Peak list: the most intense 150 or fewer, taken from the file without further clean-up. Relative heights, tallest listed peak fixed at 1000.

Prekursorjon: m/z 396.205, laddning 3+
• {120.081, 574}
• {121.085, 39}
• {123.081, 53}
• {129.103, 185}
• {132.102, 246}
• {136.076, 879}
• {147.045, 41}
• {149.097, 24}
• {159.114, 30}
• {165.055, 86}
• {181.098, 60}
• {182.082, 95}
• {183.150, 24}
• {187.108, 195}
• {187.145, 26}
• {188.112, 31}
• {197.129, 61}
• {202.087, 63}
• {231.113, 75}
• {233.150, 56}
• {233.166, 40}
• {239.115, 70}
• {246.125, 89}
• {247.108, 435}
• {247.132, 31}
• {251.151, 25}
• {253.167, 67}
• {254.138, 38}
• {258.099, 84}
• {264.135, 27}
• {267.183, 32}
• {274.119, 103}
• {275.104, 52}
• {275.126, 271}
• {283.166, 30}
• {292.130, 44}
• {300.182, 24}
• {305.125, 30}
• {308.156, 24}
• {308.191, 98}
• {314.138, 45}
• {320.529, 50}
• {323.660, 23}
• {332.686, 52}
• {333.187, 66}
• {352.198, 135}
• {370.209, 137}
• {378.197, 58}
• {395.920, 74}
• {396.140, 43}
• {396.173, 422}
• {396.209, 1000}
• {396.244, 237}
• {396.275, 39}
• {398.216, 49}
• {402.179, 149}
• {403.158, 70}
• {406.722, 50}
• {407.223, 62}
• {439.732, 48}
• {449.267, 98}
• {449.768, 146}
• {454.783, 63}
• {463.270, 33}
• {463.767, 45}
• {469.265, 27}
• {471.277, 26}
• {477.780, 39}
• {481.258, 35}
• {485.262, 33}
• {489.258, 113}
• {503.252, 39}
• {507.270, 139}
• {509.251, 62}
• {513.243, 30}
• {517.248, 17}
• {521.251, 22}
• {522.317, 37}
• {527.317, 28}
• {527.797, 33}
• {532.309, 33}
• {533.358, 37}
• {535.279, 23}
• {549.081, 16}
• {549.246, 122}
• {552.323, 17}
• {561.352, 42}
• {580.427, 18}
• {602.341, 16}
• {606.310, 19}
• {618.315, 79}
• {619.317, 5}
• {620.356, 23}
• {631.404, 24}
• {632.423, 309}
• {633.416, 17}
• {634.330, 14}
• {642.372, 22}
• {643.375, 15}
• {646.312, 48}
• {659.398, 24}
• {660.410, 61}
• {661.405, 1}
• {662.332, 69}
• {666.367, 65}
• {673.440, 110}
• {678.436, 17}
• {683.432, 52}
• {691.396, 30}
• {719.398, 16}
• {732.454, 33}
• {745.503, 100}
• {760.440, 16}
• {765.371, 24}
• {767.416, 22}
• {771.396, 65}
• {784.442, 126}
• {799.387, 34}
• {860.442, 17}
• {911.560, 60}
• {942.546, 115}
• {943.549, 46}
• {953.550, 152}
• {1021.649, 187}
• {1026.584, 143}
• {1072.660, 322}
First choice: QYQFLHHTL, 99%
Mods: none | Species: Homo sapiens | Precursor neutral mass: 1185.593 Da | Residues whose order the peaks leave open: Q1-Y2
Fragment annotation: immonium F (120.081); immonium F isotope (121.085); y1 (132.102); immonium Y (136.076); y2 (233.150); y4++ (254.138); a2 (264.135); b2-H2O (274.119); b2-NH3 (275.104); b2 (292.130); y3-H2O (352.198); y3 (370.209); p+++ (396.209); b3-H2O (402.179); b3-NH3 (403.158); y7-NH3++ (439.732); y4-H2O (489.258); y4 (507.270); int(FLHH) (535.279); b4-H2O (549.246); y5-H2O (602.341); y5 (620.356); b5-H2O (662.332); y6 (767.416); b6-H2O (799.387)

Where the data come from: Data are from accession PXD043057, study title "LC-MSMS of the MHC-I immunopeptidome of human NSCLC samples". The biological source of the sample is Homo sapiens. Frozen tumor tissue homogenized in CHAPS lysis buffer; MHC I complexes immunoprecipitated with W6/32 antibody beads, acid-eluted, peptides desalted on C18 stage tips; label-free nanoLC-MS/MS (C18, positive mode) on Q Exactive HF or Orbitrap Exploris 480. The sample: material: lung tumor tissue; clinical group: non-small cell lung carcinoma; extract: MHC class I immunoprecipitation (W6/32), eluted peptides. Undigested sample; no protease applied.